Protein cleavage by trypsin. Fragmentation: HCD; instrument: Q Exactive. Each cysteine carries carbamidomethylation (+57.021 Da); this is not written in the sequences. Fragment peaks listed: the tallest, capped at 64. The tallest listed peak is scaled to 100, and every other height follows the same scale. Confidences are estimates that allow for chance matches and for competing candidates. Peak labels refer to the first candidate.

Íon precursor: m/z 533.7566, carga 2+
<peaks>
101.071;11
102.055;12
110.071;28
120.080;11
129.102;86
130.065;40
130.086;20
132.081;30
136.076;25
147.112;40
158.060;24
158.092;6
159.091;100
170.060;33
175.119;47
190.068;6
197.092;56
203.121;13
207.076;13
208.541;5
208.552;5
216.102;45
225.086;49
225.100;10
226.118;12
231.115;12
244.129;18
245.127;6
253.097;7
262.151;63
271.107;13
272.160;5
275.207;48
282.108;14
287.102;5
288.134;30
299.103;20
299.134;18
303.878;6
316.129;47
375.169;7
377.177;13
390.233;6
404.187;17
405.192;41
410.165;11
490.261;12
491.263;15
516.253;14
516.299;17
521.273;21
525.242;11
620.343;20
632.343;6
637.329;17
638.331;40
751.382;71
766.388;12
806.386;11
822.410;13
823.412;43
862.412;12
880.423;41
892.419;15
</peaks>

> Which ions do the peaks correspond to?
ion	m/z
y1 +K	147.112
y2 +K	275.207
y3 +D	390.233
y4 +M	521.273
y5 +V	620.343
y6 +M	751.382
y7 +E	880.423
b2 +WE	316.129
y1-H2O	129.102
y1-NH3	130.086
y7-H2O	862.412
a2	288.134
precursor-NH3²⁺	525.242
internal MDK	375.169
immonium E	102.055
immonium W	159.091

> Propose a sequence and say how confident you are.
#1 WEMVMDKK [0.99]

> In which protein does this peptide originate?
StAR-related lipid transfer protein 7, mitochondrial (STARD7, Q9NQZ5), residues 141 to 148.

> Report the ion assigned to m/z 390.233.
m/z: 390.233 | Ion: y3 | Description: the last 3 residues (DKK), charge 1+